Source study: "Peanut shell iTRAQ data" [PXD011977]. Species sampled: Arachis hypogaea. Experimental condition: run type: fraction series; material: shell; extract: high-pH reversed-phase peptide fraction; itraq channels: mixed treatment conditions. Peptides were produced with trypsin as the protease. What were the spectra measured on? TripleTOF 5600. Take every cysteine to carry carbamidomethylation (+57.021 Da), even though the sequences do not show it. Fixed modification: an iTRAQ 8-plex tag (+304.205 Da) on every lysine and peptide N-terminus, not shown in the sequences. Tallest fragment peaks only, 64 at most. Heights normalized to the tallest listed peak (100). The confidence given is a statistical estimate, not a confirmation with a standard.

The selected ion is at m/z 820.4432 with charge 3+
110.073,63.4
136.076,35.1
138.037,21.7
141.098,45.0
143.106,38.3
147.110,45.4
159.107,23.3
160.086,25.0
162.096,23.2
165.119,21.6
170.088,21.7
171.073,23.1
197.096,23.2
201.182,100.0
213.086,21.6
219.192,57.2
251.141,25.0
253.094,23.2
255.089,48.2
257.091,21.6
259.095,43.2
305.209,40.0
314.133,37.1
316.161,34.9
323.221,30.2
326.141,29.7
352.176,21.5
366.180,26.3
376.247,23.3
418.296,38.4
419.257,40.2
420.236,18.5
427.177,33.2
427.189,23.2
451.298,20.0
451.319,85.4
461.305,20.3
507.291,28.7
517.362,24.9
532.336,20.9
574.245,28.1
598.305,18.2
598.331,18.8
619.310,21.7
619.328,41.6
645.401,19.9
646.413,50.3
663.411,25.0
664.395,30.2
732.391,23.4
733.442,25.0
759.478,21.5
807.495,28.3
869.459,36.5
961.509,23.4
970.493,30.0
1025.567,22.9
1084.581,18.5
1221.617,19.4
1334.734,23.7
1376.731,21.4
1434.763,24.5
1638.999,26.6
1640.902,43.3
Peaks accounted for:
- y_5, 619.328
- y_6 +L, 732.391
- y_7 +H, 869.459
- y_8 +T, 970.493
- y_12, 1434.763
- b_1 +L, 418.296
- b_2 +V, 517.362
- b_3 +E, 646.413
- b_4 +L, 759.478
- b_6 +HE, 1025.567
- b_9 +VHD, 1376.731
- immonium H, 110.073
- intact tag, 305.209
First choice: LVELHEVHDLTHLPFAER
Est. probability: 99%
Other contenders: -
Mods: only the fixed ones; Precursor error: -8.0 ppm; Bonds covered: 10 of 17; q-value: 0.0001; Observed mass: 2458.308 Da